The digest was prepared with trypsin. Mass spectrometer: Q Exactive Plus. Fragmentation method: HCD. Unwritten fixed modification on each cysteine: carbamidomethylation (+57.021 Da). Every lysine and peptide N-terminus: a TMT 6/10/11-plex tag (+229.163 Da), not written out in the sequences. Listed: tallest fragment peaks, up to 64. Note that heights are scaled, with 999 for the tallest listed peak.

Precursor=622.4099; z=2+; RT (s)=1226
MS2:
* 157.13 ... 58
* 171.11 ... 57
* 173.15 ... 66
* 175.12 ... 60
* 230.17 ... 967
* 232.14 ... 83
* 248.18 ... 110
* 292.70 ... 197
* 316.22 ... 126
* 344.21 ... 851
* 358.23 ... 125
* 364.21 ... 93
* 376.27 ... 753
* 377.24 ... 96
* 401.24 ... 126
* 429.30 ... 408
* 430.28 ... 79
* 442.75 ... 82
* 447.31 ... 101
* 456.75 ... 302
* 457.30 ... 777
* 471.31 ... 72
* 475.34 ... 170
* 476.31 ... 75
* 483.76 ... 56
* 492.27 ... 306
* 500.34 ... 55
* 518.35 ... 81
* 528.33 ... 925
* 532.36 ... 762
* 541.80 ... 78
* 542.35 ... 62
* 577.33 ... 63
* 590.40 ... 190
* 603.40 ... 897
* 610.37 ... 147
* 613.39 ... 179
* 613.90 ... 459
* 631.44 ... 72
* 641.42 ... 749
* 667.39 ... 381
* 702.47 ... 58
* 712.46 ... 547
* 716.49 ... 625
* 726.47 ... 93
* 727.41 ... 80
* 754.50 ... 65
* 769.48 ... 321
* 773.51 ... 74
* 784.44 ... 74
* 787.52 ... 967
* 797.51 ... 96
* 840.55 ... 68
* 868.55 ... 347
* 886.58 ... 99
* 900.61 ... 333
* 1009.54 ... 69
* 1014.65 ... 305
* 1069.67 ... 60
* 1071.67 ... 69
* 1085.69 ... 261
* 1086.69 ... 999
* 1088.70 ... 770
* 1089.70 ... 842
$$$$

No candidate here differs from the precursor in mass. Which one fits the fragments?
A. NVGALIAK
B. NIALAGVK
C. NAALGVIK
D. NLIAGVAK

B = NIALAGVK. The matched b and y ions number 6 for A, 14 for B, 4 for C and 10 for D.

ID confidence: 99%
Fragment matches: 230.17 tag ion, 316.22 a1, 344.21 b1, 376.27 y1, 429.30 a2, 457.30 b2, 475.34 y2, 500.34 a3, 528.33 b3, 532.36 y3, 603.40 y4, 613.90 prec-NH3²⁺, 641.42 b4, 712.46 b5, 716.49 y5, 769.48 b6, 787.52 y6, 840.55 a7, 868.55 b7, 900.61 y7